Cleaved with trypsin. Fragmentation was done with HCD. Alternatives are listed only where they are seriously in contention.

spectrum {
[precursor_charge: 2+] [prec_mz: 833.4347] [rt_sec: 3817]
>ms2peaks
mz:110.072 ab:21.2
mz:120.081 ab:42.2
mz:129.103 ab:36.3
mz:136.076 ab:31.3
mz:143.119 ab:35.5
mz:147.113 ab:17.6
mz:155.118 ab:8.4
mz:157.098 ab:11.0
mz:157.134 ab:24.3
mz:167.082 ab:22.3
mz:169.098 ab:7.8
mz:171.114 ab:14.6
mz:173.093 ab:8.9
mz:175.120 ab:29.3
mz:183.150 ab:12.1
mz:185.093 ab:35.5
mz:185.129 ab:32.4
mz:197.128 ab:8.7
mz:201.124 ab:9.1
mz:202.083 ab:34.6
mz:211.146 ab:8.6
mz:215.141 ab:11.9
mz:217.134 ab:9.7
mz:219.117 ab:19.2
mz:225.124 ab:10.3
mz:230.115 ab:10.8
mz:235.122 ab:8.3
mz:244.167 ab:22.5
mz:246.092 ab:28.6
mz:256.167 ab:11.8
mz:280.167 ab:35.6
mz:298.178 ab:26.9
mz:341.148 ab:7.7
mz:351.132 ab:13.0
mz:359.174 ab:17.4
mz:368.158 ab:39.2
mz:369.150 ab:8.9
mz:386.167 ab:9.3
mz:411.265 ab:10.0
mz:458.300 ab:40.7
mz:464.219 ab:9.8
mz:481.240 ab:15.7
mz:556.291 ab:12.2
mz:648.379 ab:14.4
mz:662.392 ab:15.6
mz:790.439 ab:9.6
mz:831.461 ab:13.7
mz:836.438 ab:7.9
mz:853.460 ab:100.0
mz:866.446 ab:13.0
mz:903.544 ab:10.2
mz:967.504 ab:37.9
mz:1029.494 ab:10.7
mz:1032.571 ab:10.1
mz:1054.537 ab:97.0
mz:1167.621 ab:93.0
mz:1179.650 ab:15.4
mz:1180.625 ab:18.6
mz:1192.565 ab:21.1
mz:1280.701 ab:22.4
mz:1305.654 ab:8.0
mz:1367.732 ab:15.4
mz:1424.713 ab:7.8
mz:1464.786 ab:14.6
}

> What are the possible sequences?
SNPSILSNPSLSFFR
Confidence in the match: 0.99
Could also be: none close

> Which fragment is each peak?
175.120 (y1) | 556.291 (y4) | 853.460 (y7) | 967.504 (y8) | 1054.537 (y9) | 1167.621 (y10) | 1280.701 (y11) | 1367.732 (y12) | 1464.786 (y13) | 202.083 (b2) | 386.167 (b4) | 836.438 (y7-NH3) | 368.158 (b4-H2O) | 481.240 (b5-H2O) | 157.098 (internal PS-CO) | 167.082 (internal PS-H2O) | 185.093 (internal PS) | 201.124 (internal SI) | 280.167 (internal PSI-H2O) | 298.178 (internal PSI) | 411.265 (internal PSIL) | 120.081 (imm F)